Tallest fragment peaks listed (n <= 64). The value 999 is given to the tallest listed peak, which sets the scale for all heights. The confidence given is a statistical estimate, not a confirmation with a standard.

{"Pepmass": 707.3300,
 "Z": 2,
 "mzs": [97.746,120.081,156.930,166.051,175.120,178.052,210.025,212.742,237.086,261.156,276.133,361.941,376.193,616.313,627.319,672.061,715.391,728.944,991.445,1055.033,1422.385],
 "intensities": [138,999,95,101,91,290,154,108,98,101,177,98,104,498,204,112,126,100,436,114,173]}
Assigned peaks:
120.081	immonium F
261.156	y2
276.133	b3
627.319	y5
991.445	y8
Plausible peptides:
1) GAFFSNYHTQNK | 90%
Chemical formula: C64H88N18O19; Calculated mass: 1412.6473 Da; Share of listed intensity explained: 44%; Bond coverage: 4 of 11; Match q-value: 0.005; From protein: Beta-glucuronidase (Fjoh_4198, A5FC62); Position in protein: 65-76; Organism: Flavobacterium johnsoniae; Measured neutral mass: 1412.645 Da; Residues whose order the peaks leave open: G1-F3, S5-Y7, H8-Q10, N11-K12

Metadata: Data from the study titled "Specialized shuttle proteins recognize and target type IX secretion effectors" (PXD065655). Taxonomy: Flavobacterium johnsoniae. Proteins were subjected to digestion with trypsin. Mass spectrometer used: Q Exactive Plus. Charge deconvolution was applied to those fragments whose charge was readable.